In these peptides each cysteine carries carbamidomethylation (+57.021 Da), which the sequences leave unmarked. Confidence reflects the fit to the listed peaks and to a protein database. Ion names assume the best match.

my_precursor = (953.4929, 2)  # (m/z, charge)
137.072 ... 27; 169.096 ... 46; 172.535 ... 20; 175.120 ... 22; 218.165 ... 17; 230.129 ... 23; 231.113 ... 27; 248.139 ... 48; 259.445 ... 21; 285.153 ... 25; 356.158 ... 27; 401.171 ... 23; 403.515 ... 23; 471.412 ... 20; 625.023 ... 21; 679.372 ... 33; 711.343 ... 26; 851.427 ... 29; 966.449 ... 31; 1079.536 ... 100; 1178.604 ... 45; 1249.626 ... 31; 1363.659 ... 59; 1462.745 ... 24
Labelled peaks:
169.096 → PA internal
175.120 → y1+
248.139 → a2+
285.153 → AVN internal
356.158 → b3-NH3+
679.372 → y5+
711.343 → b7-NH3+
851.427 → y7+
966.449 → y8+
1079.536 → y9+
1178.604 → y10+
1249.626 → y11+
1363.659 → y12+
1462.745 → y13+
Candidates:
* QFPAVNAVIDGDDIIYR	0.99
Monoisotopic mass: 1904.9632 Da | Precursor error: +4.2 ppm | Backbone bonds with an ion: 9 of 16 | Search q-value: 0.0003 | Precursor neutral mass: 1904.971 Da | Stretches of unproven order: Q1-A4, G11-D12, D13-Y16

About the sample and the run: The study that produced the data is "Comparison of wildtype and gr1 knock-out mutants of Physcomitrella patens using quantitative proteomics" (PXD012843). The material is from Physcomitrium patens. Conditions of this sample: material: protonema; treatment: high light; time: 1 h; mixed genotypes: wild type background (plastid roGFP2 sensor line) and gr1 knockout. Digestion enzyme: trypsin. Tandem mass spectra were obtained on Q Exactive by means of HCD fragmentation.